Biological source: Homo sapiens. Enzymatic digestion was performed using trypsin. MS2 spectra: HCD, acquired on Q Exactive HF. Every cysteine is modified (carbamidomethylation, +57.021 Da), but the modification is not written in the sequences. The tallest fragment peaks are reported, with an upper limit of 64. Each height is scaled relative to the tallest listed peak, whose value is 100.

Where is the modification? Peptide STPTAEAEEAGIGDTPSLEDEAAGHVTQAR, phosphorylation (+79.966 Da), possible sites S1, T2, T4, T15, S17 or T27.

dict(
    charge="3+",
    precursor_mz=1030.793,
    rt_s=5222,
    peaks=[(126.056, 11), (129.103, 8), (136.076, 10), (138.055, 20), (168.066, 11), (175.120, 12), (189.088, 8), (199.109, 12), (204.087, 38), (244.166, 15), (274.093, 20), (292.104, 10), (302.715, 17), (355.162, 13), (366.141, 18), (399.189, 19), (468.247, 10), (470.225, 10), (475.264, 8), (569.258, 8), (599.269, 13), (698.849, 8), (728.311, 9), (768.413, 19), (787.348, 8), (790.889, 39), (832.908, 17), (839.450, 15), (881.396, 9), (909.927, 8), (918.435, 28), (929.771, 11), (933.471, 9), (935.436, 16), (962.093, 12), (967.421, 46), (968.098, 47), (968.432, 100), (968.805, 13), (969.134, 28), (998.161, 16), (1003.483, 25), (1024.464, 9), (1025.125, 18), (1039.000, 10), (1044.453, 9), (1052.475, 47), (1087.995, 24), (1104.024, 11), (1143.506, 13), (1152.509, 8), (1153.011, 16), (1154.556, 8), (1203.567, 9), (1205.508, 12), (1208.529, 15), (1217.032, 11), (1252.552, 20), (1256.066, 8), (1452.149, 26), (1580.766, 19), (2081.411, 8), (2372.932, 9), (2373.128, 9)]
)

Site: T15. Peptide: STPTAEAEEAGIGDT(+79.97)PSLEDEAAGHVTQAR. The site that agrees with y15^2+ at 790.889 and y15 at 1580.766 is T15 and not S17. The evidence from y18^2+ at 967.421, y20^2+ at 1052.475 and y21^2+ at 1087.995 fits T15 and not T4. There is a fit between y7 at 768.413, y15^2+ at 790.889 and y15 at 1580.766 and T15, and none between y7 at 768.413, y15^2+ at 790.889 and y15 at 1580.766 and T27.

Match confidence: very strong
Fragment ions: 175.120 y1; 189.088 b2; 199.109 internal TP; 399.189 internal PTAE; 470.225 internal PTAEA; 475.264 y4; 569.258 b6-H2O; 599.269 internal PTAEAE; 698.849 y13^2+; 768.413 y7; 787.348 b8; 790.889 y15^2+; 839.450 y8; 881.396 y16^2+; 918.435 y18-H3PO4^2+; 967.421 y18^2+; 968.098 y28^3+; 968.432 y28^3+ isotope; 1003.483 y20-H3PO4^2+; 1025.125 precursor-NH3^3+; 1039.000 y21-H3PO4^2+; 1044.453 b11; 1052.475 y20^2+; 1087.995 y21^2+; 1143.506 y22-H2O^2+; 1152.509 y22^2+; 1153.011 y22^2+ isotope; 1154.556 y11; 1203.567 y24-H3PO4^2+; 1208.529 y23-NH3^2+; 1217.032 y23^2+; 1252.552 y24^2+; 1580.766 y15